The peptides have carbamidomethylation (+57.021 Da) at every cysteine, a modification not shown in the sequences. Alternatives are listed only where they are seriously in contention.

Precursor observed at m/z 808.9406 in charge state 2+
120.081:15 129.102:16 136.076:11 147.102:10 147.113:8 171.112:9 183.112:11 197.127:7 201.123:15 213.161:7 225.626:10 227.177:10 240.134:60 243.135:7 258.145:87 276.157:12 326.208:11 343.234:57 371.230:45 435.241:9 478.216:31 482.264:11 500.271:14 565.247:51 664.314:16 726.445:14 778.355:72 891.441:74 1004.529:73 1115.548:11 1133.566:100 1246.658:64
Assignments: 147.113 = y1; 276.157 = y2; 478.216 = y4; 565.247 = y5; 664.314 = y6; 778.355 = y7; 891.441 = y8; 1004.529 = y9; 1133.566 = y10; 1246.658 = y11; 201.123 = b2; 258.145 = b3; 371.230 = b4; 726.445 = b7; 129.102 = y1-18; 1115.548 = y10-18; 183.112 = b2-18; 240.134 = b3-18; 343.234 = a4; 171.112 = int(GL); 227.177 = int(LL); 243.135 = int(LE)
Peptide candidates:
1. LSGLLELLNVSSDEK	99%
Chemical formula: C70H121N17O26 | Monoisotopic mass: 1615.8669 Da | Error: -0.1 ppm | Protein: Serine/threonine-protein phosphatase 6 regulatory subunit 3-like (LOC101260507, A0A3Q7J035) | Location: 304-318 | Protein's organism: Solanum lycopersicum | Neutral mass: 1615.867 Da

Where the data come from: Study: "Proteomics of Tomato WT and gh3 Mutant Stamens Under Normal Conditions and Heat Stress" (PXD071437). Sample origin: Solanum lycopersicum. Proteolytic enzyme: trypsin. MS instrument: Q Exactive.